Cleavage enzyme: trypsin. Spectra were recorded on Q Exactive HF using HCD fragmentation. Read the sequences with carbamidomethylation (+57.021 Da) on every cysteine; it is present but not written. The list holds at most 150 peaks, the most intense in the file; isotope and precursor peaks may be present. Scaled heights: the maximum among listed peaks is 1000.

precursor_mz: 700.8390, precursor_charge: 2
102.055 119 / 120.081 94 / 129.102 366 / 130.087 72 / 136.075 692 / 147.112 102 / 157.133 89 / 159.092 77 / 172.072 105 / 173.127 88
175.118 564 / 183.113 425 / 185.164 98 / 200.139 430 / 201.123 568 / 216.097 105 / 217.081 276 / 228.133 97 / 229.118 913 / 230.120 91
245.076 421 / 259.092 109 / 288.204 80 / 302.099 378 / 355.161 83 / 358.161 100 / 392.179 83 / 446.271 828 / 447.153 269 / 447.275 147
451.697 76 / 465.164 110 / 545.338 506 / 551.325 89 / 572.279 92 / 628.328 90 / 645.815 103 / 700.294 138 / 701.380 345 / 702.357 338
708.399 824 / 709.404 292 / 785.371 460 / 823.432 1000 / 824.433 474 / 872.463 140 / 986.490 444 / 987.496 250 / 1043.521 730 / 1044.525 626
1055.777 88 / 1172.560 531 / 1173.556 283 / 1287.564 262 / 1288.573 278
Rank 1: LDEGYDYVGTIR (confident, 99%)
Modifications: none; Chemical formula: C62H93N15O22; Calculated mass: 1399.6620 Da; Error: +1.1 ppm; Intensity explained: 72%; Backbone bonds with an ion: 10 of 11; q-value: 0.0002; Observed mass: 1399.663 Da; Order taken from the database: G9-T10
What each peak is: y1+ = 175.118; y2+ = 288.204; y4+ = 446.271; y5+ = 545.338; y6+ = 708.399; y7+ = 823.432; y8+ = 986.490; y9+ = 1043.521; y10+ = 1172.560; y11+ = 1287.564; b2+ = 229.118; b3+ = 358.161; a2+ = 201.123; internal-DE-CO = 217.081; internal-DE = 245.076; internal-DEG = 302.099; internal-DEGY = 465.164; immonium E = 102.055; immonium Y = 136.075; b2+ isotope = 230.120; y4+ isotope = 447.275; y6+ isotope = 709.404; y7+ isotope = 824.433; y8+ isotope = 987.496; y9+ isotope = 1044.525; y10+ isotope = 1173.556; y11+ isotope = 1288.573